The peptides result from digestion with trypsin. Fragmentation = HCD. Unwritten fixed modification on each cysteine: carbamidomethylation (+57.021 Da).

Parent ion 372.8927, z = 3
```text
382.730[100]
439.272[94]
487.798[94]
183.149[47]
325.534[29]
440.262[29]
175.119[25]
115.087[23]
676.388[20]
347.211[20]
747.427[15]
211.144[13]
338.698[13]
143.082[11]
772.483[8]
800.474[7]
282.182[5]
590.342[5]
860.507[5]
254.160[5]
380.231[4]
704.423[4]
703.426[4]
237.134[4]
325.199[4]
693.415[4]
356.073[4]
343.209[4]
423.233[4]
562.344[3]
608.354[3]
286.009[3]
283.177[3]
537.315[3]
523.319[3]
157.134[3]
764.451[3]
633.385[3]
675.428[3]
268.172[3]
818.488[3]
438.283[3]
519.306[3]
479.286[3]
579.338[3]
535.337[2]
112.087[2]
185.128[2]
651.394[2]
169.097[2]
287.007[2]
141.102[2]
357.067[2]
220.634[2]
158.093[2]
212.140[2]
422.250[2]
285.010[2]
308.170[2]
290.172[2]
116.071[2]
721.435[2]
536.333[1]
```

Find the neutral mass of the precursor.
1115.656 Da [(m/z − 1.00728) × 3].

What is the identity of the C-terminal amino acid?
R, that is, arginine.

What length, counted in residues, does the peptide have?
Residue count: 11.

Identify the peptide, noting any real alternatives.
#1 AAPIAPRPPAR: 0.99

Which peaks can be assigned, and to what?
- 382.730: y7²⁺
- 439.272: y8²⁺
- 487.798: y9²⁺
- 183.149: internal PI-CO
- 325.534: y9³⁺
- 440.262: y4
- 175.119: y1
- 115.087: a2
- 676.388: y6-NH3
- 347.211: y6²⁺
- 747.427: y7-NH3
- 211.144: internal PI
- 338.698: y6-NH3²⁺
- 143.082: b2
- 282.182: internal API
- 860.507: y8-NH3
- 254.160: internal PR
- 325.199: y3-H2O
- 693.415: y6
- 343.209: y3
- 423.233: y4-NH3
- 523.319: y10²⁺
- 157.134: internal IA-CO
- 764.451: y7
- 438.283: internal IAPR
- 519.306: internal PRPPA
- 479.286: y9-NH3²⁺
- 579.338: y5-NH3
- 535.337: internal PIAPR
- 112.087: R-NH3 immonium
- 185.128: internal IA
- 169.097: internal AP
- 141.102: internal AP-CO
- 220.634: y4²⁺
- 158.093: y1-NH3
- 212.140: a3
- 422.250: y4-H2O
- 290.172: y5-NH3²⁺